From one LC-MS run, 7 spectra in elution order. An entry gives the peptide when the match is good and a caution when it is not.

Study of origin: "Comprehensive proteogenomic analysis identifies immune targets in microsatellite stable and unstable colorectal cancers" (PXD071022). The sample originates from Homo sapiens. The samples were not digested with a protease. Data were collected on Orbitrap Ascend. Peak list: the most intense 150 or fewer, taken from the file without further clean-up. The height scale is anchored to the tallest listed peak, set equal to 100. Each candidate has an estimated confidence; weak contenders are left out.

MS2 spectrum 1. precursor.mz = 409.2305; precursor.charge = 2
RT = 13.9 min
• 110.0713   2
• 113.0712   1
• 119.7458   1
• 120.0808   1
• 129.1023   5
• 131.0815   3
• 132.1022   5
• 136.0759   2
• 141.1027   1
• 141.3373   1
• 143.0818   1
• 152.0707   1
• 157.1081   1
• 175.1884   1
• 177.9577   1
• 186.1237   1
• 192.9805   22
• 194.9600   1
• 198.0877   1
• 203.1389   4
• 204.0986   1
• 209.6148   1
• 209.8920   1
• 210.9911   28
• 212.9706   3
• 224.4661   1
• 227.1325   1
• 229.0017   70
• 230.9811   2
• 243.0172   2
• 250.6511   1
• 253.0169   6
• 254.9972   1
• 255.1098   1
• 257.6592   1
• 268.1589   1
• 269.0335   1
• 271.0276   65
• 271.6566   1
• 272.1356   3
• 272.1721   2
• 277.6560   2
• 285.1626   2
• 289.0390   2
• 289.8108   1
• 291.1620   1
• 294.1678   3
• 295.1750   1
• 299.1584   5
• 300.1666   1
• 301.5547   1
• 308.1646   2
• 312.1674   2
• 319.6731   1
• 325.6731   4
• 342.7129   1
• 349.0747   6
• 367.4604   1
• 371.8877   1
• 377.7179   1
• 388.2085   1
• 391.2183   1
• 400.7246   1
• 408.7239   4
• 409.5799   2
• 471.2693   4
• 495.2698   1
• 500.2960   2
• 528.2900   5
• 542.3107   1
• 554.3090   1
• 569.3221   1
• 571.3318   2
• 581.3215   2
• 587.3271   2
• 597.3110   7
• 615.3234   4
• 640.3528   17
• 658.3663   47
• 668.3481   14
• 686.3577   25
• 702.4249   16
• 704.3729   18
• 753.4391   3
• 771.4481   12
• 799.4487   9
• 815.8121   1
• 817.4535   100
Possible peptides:
  DRKAGSAL (0.99)
Bonds covered: 6 of 7
Protein match: Protein transport protein Sec16A (SEC16A, O15027)
Measured neutral mass: 816.446 Da
Labelled peaks: 132.1022 = y1, 203.1389 = y2, 702.4249 = y7, 272.1356 = b2, 471.2693 = b4, 528.2900 = b5, 615.3234 = b6, 308.1646 = b6^2, 686.3577 = b7, 342.7129 = y7-18^2, 255.1098 = b2-17, 227.1325 = b4-18^2, 597.3110 = b6-18, 299.1584 = b6-18^2, 668.3481 = b7-18, 500.2960 = a5, 587.3271 = a6, 658.3663 = a7, 817.4535 = precursor

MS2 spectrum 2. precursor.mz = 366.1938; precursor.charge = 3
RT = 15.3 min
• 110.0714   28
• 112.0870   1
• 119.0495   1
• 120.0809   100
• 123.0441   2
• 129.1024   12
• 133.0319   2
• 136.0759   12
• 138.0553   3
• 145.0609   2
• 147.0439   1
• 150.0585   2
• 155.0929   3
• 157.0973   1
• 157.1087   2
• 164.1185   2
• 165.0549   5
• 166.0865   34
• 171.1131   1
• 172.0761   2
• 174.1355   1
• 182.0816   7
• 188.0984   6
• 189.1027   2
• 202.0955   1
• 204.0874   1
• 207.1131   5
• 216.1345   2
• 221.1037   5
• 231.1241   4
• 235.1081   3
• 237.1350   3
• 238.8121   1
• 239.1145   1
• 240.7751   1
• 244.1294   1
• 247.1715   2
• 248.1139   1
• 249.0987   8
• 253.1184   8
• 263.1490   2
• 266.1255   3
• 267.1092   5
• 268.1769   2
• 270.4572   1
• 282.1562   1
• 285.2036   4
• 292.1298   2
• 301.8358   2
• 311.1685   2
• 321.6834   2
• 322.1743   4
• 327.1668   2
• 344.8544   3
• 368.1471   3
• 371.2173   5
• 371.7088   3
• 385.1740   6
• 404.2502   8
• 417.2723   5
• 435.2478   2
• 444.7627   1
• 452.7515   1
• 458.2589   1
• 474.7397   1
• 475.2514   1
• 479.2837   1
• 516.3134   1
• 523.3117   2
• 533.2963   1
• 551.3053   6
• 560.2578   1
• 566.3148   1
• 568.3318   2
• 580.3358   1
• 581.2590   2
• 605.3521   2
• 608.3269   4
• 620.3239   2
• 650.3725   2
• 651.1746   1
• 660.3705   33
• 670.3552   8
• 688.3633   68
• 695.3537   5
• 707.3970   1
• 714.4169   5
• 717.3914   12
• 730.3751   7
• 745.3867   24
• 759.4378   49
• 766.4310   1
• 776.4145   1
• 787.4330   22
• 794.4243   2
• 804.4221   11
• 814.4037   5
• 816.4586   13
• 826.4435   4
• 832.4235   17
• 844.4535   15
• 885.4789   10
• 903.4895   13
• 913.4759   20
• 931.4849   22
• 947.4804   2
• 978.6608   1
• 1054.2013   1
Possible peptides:
  RKHEHVGSF (0.99)
Bonds covered: 6 of 8
Protein match: Elongin-A (ELOA, Q14241)
Measured neutral mass: 1095.560 Da
Labelled peaks: 166.0865 = y1, 253.1184 = y2, 285.2036 = b2, 551.3053 = b4, 688.3633 = b5, 787.4330 = b6, 844.4535 = b7, 931.4849 = b8, 235.1081 = y2-18, 292.1298 = y3-18, 268.1769 = b2-17, 404.2502 = b3-18, 533.2963 = b4-18, 670.3552 = b5-18, 826.4435 = b7-18, 913.4759 = b8-18, 523.3117 = a4, 660.3705 = a5, 759.4378 = a6, 816.4586 = a7, 903.4895 = a8, 129.1024 = VG-28 internal, 145.0609 = GS internal, 157.0973 = VG internal, 237.1350 = HV internal, 239.1145 = HE-28 internal, 244.1294 = VGS internal, 249.0987 = HE-18 internal, 267.1092 = HE internal, 110.0714 = H immonium, 112.0870 = R-17 immonium, 120.0809 = F immonium

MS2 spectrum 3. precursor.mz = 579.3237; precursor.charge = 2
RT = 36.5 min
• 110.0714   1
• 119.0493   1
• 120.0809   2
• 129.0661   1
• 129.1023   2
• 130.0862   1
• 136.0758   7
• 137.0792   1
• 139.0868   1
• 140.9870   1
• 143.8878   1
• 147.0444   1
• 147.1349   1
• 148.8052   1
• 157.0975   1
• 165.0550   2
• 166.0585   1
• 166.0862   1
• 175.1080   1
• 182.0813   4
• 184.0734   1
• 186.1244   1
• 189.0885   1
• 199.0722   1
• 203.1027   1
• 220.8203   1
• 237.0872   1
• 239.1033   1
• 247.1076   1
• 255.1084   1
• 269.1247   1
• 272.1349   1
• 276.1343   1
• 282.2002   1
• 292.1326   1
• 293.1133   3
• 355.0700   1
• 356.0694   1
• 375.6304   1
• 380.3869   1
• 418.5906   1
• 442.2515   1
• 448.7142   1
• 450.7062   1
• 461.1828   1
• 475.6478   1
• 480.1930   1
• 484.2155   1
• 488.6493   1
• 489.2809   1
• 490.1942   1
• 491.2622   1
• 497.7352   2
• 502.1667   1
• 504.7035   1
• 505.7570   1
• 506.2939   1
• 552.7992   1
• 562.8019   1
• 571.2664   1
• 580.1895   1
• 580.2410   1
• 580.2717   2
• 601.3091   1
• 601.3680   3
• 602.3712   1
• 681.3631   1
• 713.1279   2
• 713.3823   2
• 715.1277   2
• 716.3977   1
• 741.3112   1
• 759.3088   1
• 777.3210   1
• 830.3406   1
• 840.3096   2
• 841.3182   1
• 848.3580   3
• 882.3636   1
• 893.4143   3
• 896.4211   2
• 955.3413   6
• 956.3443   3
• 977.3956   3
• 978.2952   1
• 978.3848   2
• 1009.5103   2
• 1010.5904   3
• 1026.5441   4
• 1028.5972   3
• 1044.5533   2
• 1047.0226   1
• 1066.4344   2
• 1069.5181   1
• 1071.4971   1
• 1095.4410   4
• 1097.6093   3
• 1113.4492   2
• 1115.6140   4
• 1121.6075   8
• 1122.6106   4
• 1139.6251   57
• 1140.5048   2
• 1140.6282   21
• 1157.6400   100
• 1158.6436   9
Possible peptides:
  ERRDRELAL (0.90)
Bonds covered: 5 of 8
Protein match: Unconventional myosin-VI (MYO6, Q9UM54)
Measured neutral mass: 1156.633 Da
Labelled peaks: 601.3680 = y5, 716.3977 = y6, 1028.5972 = y8, 442.2515 = b3, 713.3823 = b5, 1026.5441 = b8, 1010.5904 = y8-18, 506.2939 = y8-17^2, 269.1247 = b2-17, 1009.5103 = b8-17, 1157.6400 = precursor, 602.3712 = y5 13C, 1158.6436 = precursor 13C

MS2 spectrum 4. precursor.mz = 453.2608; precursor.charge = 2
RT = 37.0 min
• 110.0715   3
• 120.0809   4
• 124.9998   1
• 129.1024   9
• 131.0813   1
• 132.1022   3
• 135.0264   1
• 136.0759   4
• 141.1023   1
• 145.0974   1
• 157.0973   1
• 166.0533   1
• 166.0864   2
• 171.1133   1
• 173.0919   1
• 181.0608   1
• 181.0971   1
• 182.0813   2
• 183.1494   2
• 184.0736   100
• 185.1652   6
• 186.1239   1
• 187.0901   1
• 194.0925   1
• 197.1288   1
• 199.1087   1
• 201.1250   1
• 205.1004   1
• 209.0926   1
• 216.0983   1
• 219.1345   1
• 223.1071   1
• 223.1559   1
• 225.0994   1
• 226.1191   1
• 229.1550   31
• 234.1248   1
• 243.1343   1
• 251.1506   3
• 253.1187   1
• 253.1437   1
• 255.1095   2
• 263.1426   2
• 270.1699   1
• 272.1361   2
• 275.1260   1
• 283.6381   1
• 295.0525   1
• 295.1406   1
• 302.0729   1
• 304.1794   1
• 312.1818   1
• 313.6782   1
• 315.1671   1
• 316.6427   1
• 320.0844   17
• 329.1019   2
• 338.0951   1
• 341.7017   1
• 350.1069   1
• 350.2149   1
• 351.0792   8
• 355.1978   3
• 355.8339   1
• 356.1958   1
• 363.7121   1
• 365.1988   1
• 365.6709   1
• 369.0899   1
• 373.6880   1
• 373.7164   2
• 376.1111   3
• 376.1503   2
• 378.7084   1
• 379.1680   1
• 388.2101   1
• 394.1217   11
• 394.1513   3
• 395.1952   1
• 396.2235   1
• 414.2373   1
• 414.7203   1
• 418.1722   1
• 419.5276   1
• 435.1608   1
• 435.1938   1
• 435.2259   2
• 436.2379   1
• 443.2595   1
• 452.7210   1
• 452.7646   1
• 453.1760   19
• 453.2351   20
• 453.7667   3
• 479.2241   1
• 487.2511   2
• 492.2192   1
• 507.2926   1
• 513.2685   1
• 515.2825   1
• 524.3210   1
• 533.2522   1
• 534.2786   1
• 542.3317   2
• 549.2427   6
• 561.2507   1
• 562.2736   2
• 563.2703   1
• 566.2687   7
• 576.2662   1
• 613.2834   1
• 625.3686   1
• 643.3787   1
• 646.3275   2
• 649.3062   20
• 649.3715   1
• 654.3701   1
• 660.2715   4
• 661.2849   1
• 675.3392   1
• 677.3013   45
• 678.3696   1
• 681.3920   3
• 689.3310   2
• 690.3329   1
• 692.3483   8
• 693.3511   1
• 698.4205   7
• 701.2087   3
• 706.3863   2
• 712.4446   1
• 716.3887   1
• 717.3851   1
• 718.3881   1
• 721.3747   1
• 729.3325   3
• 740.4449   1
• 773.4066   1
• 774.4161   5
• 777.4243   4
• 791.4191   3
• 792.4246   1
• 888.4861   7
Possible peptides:
  KADKVTML (0.90)
Bonds covered: 7 of 7
Protein match: Eukaryotic translation initiation factor 2A (EIF2A, Q9BY44)
Measured neutral mass: 904.507 Da
Labelled peaks: 132.1022 = y1, 263.1426 = y2, 706.3863 = y6, 777.4243 = y7, 315.1671 = b3, 443.2595 = b4, 542.3317 = b5, 643.3787 = b6, 774.4161 = b7, 524.3210 = b5-18, 625.3686 = b6-18, 313.6782 = b6-17^2, 378.7084 = b7-18^2

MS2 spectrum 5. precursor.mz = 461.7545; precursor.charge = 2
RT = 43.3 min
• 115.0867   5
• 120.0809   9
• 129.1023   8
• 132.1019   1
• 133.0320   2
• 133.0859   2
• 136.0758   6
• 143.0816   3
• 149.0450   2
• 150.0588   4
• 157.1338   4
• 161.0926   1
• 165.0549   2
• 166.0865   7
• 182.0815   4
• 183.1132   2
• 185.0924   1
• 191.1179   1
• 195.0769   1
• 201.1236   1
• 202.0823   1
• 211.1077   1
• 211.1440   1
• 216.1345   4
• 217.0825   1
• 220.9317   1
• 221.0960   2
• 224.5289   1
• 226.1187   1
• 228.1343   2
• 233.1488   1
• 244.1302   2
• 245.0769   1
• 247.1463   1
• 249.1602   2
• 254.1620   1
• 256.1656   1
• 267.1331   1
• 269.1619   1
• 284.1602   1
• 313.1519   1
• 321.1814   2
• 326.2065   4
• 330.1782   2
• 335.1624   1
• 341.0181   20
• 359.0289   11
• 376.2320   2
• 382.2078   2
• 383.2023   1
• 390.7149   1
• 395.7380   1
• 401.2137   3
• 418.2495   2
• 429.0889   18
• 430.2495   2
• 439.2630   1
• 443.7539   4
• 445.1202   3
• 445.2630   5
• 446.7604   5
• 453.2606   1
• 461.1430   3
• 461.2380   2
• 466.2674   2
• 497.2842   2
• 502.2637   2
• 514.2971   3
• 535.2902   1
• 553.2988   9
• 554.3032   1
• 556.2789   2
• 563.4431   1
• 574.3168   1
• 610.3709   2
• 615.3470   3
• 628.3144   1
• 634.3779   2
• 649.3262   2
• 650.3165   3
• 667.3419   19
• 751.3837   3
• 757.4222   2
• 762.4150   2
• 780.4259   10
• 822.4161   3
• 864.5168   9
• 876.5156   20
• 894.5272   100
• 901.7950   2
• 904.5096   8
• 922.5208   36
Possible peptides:
  AALNSKATF (0.99)
Bonds covered: 6 of 8
Protein match: Ras GTPase-activating-like protein IQGAP1 (IQGAP1, P46940)
Measured neutral mass: 921.494 Da
Labelled peaks: 166.0865 = y1, 267.1331 = y2, 466.2674 = y4, 553.2988 = y5, 667.3419 = y6, 780.4259 = y7, 390.7149 = y7^2, 143.0816 = b2, 256.1656 = b3, 757.4222 = b8, 535.2902 = y5-18, 649.3262 = y6-18, 650.3165 = y6-17, 762.4150 = y7-18, 382.2078 = y7-17^2, 115.0867 = a2, 120.0809 = F immonium, 554.3032 = y5 13C

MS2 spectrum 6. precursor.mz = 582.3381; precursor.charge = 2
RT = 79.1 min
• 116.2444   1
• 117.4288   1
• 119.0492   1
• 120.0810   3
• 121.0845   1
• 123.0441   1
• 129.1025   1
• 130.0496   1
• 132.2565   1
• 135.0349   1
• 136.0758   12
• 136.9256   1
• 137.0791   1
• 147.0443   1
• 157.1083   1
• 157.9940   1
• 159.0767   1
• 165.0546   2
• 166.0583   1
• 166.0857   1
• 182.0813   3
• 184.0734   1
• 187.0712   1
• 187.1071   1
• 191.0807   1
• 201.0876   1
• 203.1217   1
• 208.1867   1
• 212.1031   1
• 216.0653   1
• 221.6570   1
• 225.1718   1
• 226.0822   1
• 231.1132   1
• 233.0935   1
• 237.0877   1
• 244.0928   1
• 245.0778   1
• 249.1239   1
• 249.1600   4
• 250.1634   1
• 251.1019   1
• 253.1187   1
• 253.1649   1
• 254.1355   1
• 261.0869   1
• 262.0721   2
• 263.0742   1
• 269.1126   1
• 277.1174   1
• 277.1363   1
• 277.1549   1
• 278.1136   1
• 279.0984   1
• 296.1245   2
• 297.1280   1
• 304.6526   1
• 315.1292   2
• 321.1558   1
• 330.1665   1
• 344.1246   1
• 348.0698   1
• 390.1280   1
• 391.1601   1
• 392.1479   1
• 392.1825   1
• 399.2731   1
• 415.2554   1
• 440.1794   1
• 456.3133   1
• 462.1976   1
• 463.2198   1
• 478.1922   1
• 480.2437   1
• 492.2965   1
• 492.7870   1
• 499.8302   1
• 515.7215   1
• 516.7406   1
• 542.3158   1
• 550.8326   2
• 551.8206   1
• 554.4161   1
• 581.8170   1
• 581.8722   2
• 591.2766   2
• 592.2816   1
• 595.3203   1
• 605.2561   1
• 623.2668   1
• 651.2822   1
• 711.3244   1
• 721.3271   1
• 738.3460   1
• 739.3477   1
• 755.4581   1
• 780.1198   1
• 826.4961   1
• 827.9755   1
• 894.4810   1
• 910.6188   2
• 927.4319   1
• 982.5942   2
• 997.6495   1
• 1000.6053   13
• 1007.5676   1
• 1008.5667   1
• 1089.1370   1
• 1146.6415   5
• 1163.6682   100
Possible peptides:
  RLWISVARY (0.60)
Measured neutral mass: 1162.662 Da
Labelled peaks: 182.0813 = y1, 595.3203 = y5, 894.4810 = y7, 1007.5676 = y8, 755.4581 = b6, 826.4961 = b7, 982.5942 = b8, 321.1558 = y2-17, 253.1649 = b2-17, 1163.6682 = precursor, 136.0758 = Y immonium, 137.0791 = Y immonium 13C, 1008.5667 = y8 13C
Apparently also in the isolation window: YIDAQFENY/2 at m/z 581.76, with 277.1549 = b2, 296.1245 = y2, 392.1825 = b3, 463.2198 = b4, 591.2766 = b5, 738.3460 = b6

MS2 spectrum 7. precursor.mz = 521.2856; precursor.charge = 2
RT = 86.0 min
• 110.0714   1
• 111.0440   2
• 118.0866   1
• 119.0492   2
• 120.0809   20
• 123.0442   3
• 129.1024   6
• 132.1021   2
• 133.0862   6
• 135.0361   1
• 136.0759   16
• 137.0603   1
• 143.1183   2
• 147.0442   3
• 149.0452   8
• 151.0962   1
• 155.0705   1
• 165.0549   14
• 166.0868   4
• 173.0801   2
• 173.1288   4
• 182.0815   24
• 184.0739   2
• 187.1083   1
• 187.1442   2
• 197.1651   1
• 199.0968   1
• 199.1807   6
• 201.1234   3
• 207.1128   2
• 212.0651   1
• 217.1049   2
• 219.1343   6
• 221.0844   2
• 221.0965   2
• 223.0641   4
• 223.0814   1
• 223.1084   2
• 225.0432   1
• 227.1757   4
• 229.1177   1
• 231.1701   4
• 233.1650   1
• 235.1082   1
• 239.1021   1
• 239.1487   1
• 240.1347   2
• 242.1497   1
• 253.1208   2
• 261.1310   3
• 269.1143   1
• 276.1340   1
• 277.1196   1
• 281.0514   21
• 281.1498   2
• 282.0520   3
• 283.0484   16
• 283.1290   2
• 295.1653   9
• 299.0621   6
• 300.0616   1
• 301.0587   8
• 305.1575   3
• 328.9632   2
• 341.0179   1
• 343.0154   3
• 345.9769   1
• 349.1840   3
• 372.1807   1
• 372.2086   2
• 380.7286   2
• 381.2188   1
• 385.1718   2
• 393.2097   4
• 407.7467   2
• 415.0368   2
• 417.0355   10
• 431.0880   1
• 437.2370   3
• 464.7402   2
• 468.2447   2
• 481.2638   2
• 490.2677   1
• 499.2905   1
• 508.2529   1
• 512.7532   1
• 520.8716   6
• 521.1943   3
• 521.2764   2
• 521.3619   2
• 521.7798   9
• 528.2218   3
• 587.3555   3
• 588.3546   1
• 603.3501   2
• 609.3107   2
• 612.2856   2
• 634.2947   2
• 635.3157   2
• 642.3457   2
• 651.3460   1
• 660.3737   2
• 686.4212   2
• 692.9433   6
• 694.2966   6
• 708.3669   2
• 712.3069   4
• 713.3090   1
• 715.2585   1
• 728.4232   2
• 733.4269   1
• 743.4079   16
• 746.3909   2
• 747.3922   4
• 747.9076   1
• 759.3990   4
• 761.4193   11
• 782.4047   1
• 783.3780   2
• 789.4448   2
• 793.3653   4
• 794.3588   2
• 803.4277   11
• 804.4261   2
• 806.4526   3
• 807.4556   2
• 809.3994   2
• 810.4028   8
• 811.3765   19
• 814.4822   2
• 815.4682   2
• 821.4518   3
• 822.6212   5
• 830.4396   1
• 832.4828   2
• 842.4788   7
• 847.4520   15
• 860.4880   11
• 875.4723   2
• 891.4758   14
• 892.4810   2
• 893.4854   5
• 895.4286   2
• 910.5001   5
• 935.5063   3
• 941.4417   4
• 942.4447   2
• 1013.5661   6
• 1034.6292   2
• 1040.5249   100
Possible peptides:
  FKVDLGTVY (0.95)
Bonds covered: 5 of 8
Protein match: Fer-1-like protein 6 (FER1L6, Q2WGJ9)
Measured neutral mass: 1040.557 Da
Labelled peaks: 182.0815 = y1, 281.1498 = y2, 490.2677 = b4, 603.3501 = b5, 660.3737 = b6, 761.4193 = b7, 860.4880 = b8, 743.4079 = b7-18, 372.2086 = b7-18^2, 842.4788 = b8-18, 733.4269 = a7, 120.0809 = F immonium, 136.0759 = Y immonium